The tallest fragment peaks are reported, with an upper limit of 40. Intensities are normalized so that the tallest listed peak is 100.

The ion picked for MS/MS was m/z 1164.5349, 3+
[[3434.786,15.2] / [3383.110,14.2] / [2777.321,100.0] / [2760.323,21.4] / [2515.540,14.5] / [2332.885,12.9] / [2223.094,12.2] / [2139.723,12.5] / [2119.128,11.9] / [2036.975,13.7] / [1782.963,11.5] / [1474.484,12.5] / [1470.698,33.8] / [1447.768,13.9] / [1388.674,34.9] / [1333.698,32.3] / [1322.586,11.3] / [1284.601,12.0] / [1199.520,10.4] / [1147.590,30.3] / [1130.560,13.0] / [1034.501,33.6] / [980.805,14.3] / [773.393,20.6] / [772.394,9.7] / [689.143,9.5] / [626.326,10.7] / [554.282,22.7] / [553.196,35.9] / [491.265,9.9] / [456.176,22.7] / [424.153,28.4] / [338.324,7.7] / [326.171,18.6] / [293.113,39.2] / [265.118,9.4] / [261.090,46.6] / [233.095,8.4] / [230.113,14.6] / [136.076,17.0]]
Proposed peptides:
- MEYEYPIDLDWSNEEMISVINFFNHVEK	probable
Modifications: none; Chemical formula: C159H227N35O50S2; Monoisotopic mass: 3490.5737 Da; Mass error: +2.6 ppm; Cleavages seen: 10 of 27; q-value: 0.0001; Source protein: UPF0223 protein SAV1097 (SAV1097, P67358); Neutral mass: 3490.583 Da; Order not shown by the fragments: M1-E2, P6-W11, S12-I17, S18-V19, N21-F22, N24-K28
Fragment assignments: 136.076 (immonium Y), 233.095 (a2), 261.090 (b2), 265.118 (internal-EY-CO), 293.113 (internal-EY), 326.171 (internal-PID), 424.153 (b3), 456.176 (internal-YEY), 553.196 (b4), 554.282 (internal-PIDLD), 626.326 (y5), 773.393 (y6), 1034.501 (y8), 1130.560 (y9-NH3), 1147.590 (y9), 1333.698 (y11), 1388.674 (y23 2+), 2036.975 (y17)

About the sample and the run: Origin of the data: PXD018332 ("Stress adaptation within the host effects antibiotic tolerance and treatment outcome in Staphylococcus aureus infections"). In terms of species, the sample is from Staphylococcus aureus. Experimental condition: extract: insoluble protein fraction, trypsin digest. The digestion used trypsin. Data acquired on Q Exactive.